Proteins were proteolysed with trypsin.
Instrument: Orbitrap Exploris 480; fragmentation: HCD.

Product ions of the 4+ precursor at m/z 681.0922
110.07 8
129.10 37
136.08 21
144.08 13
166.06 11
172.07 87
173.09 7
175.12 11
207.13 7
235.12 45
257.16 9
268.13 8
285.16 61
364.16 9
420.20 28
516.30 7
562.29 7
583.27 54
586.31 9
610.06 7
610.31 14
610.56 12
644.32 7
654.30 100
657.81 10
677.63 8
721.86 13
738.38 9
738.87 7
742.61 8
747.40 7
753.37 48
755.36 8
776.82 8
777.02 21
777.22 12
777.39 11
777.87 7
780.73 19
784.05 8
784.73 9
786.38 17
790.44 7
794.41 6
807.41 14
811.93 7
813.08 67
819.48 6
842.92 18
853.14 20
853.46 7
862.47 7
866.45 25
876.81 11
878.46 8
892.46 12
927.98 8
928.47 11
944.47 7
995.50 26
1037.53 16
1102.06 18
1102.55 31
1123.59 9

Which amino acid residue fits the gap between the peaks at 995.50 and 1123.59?
They sit 128.09 apart, and that matches lysine (K) (residue mass 128.09).

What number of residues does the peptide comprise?
Peptide length = 24 residues.

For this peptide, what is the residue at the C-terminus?
Arginine, symbol R.

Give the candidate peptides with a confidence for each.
{"NGIPHEGMYTKQELKELVAYCAAR": "99%"}

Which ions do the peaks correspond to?
175.12 y1; 420.20 y4; 583.27 y5; 654.30 y6; 753.37 y7; 866.45 y8; 995.50 y9; 1123.59 y10; 562.29 y10++; 747.40 y13++; 1037.53 y18++; 1102.06 y19++; 780.73 y20+++; 813.08 y21+++; 172.07 b2; 285.16 b3; 738.38 y13-H2O++; 738.87 y13-NH3++; 268.13 b3-NH3; 144.08 a2; 257.16 a3; 207.13 internal-PH-CO; 235.12 internal-PH; 364.16 internal-PHE; 110.07 imm(H); 136.08 imm(Y); 1102.55 y19++ 13C

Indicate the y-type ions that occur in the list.
y1, y4, y5, y6, y7, y8, y9, y10, y13, y18, y19, y20 and y21.

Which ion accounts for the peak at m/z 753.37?
The peak at m/z 753.37 comes from y7, that is, the last 7 residues (VAYCAAR), charge 1+.

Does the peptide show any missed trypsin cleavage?
Count: 2. Location: after K11 and K15.

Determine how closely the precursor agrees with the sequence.
Error -0.6 ppm vs. calculated m/z 681.0926.